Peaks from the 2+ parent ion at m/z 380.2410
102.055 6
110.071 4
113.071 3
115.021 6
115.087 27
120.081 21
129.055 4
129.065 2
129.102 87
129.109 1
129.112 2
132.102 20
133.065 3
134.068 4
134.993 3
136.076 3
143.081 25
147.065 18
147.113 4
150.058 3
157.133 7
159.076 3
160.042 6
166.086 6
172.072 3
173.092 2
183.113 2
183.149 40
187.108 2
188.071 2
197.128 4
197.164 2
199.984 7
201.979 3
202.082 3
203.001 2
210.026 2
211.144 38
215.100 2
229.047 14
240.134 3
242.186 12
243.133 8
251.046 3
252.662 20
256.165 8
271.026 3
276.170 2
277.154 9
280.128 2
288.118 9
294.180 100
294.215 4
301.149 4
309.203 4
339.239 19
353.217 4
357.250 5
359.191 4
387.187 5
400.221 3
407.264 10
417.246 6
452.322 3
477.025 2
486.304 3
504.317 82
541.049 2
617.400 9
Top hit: AAIPIKF (near certain)
Mods: none
Calculated mass: 758.4691 Da
Bonds covered: 5 of 6
Protein match: Ribosomal RNA-processing protein 7 homolog A (RRP7A, Q9Y3A4)
Location: 24-30
Organism: Homo sapiens
Measured neutral mass: 758.467 Da
Order not fixed by the main ion series: none
Fragment matches: 115.087 a2, 120.081 F immonium, 143.081 b2, 166.086 y1, 183.149 internal IP-CO, 211.144 internal IP, 242.186 internal IK, 252.662 y4²⁺, 256.165 b3, 276.170 y2-H2O, 277.154 y2-NH3, 294.180 y2, 309.203 y5²⁺, 339.239 internal PIK, 353.217 b4, 407.264 y3, 452.322 internal IPIK, 486.304 y4-H2O, 504.317 y4, 617.400 y5

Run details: The sample originates from Homo sapiens. Experimental condition: material: prefrontal cortex, sarkosyl-insoluble filament extract; clinical group: FTLD-TDP type C; extract: sarkosyl-insoluble, chymotrypsin digest; fraction: 1. Peptides were generated by digestion with chymotrypsin. The instrument was Q Exactive Plus, and the fragmentation method was HCD.